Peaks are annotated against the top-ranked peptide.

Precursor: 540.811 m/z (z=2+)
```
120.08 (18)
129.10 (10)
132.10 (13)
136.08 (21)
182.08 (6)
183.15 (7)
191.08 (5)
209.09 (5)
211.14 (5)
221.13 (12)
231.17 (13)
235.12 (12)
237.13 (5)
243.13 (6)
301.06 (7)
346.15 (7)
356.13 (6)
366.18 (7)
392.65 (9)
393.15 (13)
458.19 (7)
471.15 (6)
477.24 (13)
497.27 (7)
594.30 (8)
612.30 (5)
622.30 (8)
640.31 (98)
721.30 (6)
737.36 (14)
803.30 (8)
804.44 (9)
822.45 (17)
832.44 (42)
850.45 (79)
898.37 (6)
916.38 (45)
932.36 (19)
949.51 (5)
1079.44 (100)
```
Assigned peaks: 132.10 [y1] | 136.08 [imm(Y)] | 183.15 [internal-PL-CO] | 211.14 [internal-PL] | 231.17 [y2] | 235.12 [b2] | 243.13 [internal-EI] | 346.15 [b3-H2O] | 477.24 [b4] | 622.30 [b5-H2O] | 640.31 [b5] | 737.36 [b6] | 822.45 [a7] | 832.44 [b7-H2O] | 850.45 [b7] | 949.51 [b8]
Best match: HPEIYPLVL
Posterior probability: 0.99
Elemental formula: C53H81N11O13 | Share of listed intensity explained: 52% | Organism: Homo sapiens | Neutral mass: 1079.607 Da | Order not shown by the fragments: H1-P2, E3-I4

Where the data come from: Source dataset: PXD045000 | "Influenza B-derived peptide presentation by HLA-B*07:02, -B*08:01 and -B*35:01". Taxon: Homo sapiens. Sample conditions: strain: C1R.B*35:01; material: B-lymphoblastoid cells; genotype: transfected with HLA-B*35:01; treatment: uninfected; extract: HLA class I peptides immunopurified with W6/32 antibody; fraction: pool 4. Protease: none. Acquired on Q Exactive.